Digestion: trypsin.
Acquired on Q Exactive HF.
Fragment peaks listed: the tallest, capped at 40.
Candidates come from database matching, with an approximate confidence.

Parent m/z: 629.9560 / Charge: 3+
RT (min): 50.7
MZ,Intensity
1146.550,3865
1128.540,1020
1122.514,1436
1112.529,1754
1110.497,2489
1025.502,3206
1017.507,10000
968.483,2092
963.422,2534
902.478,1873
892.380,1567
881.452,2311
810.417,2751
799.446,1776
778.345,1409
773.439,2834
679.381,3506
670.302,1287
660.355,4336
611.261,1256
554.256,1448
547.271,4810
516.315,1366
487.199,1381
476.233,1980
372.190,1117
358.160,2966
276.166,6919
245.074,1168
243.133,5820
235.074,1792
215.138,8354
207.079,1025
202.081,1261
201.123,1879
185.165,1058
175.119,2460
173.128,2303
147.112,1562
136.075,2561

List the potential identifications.
LSNSFTQFANSHYDTR
ID confidence: almost certain, 99%

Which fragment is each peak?
175.119 y1, 276.166 y2, 554.256 y4, 778.345 y6, 963.422 y8, 1110.497 y9, 670.302 y11 2+, 201.123 b2, 611.261 y10-NH3 2+, 173.128 a2, 136.075 immonium Y
Probably co-isolated: IEDELIAAEEK, 2+, precursor 630.32. Ions: 147.112 y1, 243.133 b2, 358.160 b3, 476.233 y4, 487.199 b4, 547.271 y5, 660.355 y6, 773.439 y7, 902.478 y8, 1017.507 y9, 1146.550 y10